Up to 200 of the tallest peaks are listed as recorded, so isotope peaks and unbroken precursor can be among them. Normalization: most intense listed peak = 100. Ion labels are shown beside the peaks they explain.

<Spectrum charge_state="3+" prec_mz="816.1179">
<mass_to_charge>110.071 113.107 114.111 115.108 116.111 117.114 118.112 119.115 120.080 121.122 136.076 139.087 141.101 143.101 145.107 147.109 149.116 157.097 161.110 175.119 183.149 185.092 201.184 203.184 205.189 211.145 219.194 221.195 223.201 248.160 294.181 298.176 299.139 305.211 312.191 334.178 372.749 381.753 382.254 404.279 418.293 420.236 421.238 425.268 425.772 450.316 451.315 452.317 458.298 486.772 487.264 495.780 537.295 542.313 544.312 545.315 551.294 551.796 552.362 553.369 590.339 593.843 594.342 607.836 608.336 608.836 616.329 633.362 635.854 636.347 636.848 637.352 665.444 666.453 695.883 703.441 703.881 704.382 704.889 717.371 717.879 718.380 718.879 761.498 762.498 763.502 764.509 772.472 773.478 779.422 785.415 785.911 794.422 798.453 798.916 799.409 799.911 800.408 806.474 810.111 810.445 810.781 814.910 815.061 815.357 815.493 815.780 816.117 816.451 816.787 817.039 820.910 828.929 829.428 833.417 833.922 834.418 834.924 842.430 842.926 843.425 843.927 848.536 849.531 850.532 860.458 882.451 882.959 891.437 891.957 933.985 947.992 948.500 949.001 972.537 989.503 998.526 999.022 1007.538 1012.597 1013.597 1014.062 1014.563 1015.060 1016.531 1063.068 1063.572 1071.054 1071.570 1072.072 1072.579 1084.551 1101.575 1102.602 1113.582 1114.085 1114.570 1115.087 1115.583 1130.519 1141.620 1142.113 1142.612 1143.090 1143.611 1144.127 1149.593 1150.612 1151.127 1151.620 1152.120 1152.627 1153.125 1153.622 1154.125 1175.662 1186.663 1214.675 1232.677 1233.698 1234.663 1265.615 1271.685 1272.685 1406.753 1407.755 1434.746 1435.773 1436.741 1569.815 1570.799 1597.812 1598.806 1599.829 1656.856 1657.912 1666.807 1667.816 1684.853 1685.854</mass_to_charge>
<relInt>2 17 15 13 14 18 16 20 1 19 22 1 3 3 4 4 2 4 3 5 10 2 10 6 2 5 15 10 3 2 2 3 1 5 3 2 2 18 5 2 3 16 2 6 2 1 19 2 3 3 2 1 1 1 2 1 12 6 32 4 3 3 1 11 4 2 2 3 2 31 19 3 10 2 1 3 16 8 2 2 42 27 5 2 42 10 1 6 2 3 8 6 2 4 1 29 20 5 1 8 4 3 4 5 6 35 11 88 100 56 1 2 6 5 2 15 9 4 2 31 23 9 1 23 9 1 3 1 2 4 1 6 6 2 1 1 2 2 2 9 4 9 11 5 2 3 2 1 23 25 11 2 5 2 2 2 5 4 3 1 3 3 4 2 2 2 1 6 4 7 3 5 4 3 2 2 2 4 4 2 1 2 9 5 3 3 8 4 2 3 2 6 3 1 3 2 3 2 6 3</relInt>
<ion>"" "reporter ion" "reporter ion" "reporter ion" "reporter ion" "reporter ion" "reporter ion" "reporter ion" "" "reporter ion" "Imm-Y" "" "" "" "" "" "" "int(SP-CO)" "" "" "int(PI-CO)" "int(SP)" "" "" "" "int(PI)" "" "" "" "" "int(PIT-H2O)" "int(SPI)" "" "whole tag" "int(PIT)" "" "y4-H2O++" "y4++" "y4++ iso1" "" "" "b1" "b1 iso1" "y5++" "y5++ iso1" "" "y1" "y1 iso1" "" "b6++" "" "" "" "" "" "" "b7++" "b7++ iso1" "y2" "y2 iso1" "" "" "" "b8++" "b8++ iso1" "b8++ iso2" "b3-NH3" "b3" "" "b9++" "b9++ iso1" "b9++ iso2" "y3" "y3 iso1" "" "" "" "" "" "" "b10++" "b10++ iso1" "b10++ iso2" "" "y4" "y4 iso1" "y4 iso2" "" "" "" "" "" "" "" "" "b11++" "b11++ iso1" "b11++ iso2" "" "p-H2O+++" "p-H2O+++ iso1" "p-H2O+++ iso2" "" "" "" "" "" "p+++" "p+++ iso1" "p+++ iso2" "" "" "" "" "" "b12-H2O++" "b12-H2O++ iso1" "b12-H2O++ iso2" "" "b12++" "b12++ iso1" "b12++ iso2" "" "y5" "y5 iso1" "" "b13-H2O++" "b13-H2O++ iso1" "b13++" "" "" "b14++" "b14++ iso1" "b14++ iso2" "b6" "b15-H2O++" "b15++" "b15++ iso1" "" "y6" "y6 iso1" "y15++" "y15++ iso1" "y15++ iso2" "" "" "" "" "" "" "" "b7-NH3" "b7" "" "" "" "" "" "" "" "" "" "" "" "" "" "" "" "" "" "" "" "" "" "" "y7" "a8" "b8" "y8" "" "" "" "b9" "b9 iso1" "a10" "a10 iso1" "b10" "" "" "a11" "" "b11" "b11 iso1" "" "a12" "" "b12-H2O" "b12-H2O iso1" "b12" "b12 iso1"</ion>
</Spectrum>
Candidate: (+304.21)-DGRPIEELGYYSPITK(+304.21)
Probability correct: 0.99
Modified residues: an iTRAQ 8-plex tag on the N-terminus and an iTRAQ 8-plex tag on K16 | Chemical formula: C97[13C]14H176N26[15N]2O33 | Theoretical neutral mass: 2445.3365 Da | Error: -1.9 ppm | Bond coverage: 12 of 15 | From protein: Small ribosomal subunit protein bS16c (rps16, Q5D704) | Protein positions: 29-44 | Organism: Phaeodactylum tricornutum | Residues the ladder does not order: G2-R3, P4-E6

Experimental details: Source species: Phaeodactylum tricornutum. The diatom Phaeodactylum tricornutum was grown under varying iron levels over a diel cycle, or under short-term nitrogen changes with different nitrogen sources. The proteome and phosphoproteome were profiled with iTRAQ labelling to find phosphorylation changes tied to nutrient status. The sample: material: cells. Digestion: trypsin. Acquired on LTQ Orbitrap Velos.